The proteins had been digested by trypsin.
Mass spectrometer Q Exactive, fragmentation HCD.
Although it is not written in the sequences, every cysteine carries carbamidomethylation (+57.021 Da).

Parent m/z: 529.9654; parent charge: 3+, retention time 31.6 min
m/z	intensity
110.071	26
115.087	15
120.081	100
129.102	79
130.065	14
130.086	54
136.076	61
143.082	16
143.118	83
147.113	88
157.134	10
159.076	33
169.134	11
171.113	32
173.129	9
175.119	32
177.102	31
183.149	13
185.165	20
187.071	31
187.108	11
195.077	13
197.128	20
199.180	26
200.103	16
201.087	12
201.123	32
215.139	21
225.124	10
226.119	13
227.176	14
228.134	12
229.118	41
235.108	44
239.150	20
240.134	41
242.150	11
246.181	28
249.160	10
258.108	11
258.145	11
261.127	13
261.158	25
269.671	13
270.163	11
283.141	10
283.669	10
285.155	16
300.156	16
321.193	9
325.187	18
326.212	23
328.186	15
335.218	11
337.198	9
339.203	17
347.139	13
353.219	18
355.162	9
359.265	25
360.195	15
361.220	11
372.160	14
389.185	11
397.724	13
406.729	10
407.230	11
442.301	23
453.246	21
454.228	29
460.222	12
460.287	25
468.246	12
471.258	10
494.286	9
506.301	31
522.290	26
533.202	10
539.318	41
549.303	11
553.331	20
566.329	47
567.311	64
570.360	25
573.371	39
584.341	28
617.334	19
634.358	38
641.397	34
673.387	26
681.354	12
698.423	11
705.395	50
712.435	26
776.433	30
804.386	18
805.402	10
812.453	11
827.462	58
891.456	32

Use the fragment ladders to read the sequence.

The neutral mass calculated from the precursor m/z 529.9654 and charge 3+ is 1586.874 Da.

Start at 19.018 (water plus a proton) and follow the y series from the C-terminus:
y1 147.113: +128.095 = K
y2 246.181: +99.068 = V
y3 359.265: +113.084 = L/I
y4 506.301: +147.036 = M(+15.99)
y5 634.358: +128.057 = Q
y6 705.395: +71.037 = A
y7 776.433: +71.038 = A
y8 891.456: +115.023 = D
Between the last y ion and the whole peptide (MH+): 696.43 = a gap that this step does not resolve

b ladder, starting at 1.007 for a proton, read from the N-terminus:
b 471.258: +470.251 = a gap that this step does not resolve
b 584.341: +113.083 = L/I
b 812.453: +228.112 = possibly D + L/I, or E + V, or M + P

Across the two ladders, b 584.341 to the complement of y 891.456: 113.09 = L/I

Partial sequence: <470.251>LLDAAQM[Oxidation]LVK. Leu and Ile weigh the same, so both are written L.

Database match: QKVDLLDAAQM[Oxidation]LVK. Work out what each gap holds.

- QKVD: calculated 470.249, observed 470.251
Total: 1586.870 Da calculated, 1586.874 Da from the precursor.

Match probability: 0.99
Peaks accounted for: b2-18^2 (120.081), y1 (147.113), y1-18 (129.102), b5-17 (567.311), y8-64 (827.462), y1-17 (130.086), y6 (705.395), b5-18 (566.329), b2-17 (240.134), y5 (634.358), y6-64 (641.397), y8 (891.456), y4 (506.301), y7 (776.433), b4-17 (454.228), y2 (246.181), b5 (584.341), y7-64 (712.435), y3 (359.265), y5-64 (570.360), y4-64 (442.301), b4-18 (453.246), b2-18 (239.150), y5-17 (617.334), b3-17 (339.203), int LDA (300.156), int M[Oxidation]LV (360.195), int VDL (328.186), b7-18^2 (397.724), int AQM[Oxidation] (347.139), int AQM[Oxidation]L (460.222), b7 (812.453), int DAA (258.108), int QM[Oxidation]L (389.185), b5-18^2 (283.669), b4 (471.258), b7^2 (406.729)